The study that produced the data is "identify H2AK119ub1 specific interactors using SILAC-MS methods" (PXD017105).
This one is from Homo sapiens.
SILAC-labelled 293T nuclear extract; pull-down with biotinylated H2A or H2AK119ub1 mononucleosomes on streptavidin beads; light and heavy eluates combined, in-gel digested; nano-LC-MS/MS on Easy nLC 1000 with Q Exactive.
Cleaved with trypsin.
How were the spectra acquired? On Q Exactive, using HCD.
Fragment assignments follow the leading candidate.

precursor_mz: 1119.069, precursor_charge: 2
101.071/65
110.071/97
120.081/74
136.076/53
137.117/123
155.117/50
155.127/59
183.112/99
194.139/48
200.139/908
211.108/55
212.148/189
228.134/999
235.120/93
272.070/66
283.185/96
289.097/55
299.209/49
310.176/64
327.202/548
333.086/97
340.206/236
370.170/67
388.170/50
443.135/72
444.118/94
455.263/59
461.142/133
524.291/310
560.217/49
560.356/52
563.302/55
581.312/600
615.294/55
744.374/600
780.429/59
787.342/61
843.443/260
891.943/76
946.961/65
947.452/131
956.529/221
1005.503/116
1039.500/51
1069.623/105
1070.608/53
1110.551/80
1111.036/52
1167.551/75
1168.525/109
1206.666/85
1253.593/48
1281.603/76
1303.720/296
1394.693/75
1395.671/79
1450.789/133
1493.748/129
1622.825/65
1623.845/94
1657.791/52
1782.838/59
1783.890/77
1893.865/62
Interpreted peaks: 155.127 -> y1 +K(+8); 212.148 -> y2 +G; 283.185 -> y3 +A; 340.206 -> y4 +G; 524.291 -> y6 +PS; 581.312 -> y7 +G; 744.374 -> y8 +Y; 843.443 -> y9 +V; 956.529 -> y10 +L; 1069.623 -> y11 +L; 1206.666 -> y12 +H; 1303.720 -> y13 +P; 1450.789 -> y14 +F; 1622.825 -> y16 +GD; 891.943 -> y17++ +C(cam); 1005.503 -> y19++ +VQ; 228.134 -> b2 +NL; 327.202 -> b3 +V; 455.263 -> b4 +Q; 615.294 -> b5 +C(cam); 787.342 -> b7 +GD; 1168.525 -> b10 +FPH; 1281.603 -> b11 +L; 1394.693 -> b12 +L; 1493.748 -> b13 +V; 137.117 -> y1-H2O; 194.139 -> y2-H2O; 563.302 -> y7-H2O; 946.961 -> y18-H2O++; 947.452 -> y18-NH3++; 211.108 -> b2-NH3; 310.176 -> b3-NH3; 200.139 -> a2; 299.209 -> a3; 1110.551 -> p-NH3++; 235.120 -> internal PH; 289.097 -> internal QC(cam); 333.086 -> internal C(cam)GD; 370.170 -> internal PSGAG; 461.142 -> internal QC(cam)GD; 560.356 -> internal PHLLV; 101.071 -> immonium Q; 110.071 -> immonium H; 120.081 -> immonium F; 136.076 -> immonium Y
ID: NLVQC(cam)GDFPHLLVYGPSGAGK(+8) - 99%
Mods: carbamidomethylation on C5 and a heavy SILAC label on K21 | Molecular formula: C94[13C]6H153N25[15N]2O29S | Share of listed intensity explained: 86% | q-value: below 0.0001 | From protein: Replication factor C subunit 3 (RFC3, P40938) | Position in protein: 28-48 | Taxon: Homo sapiens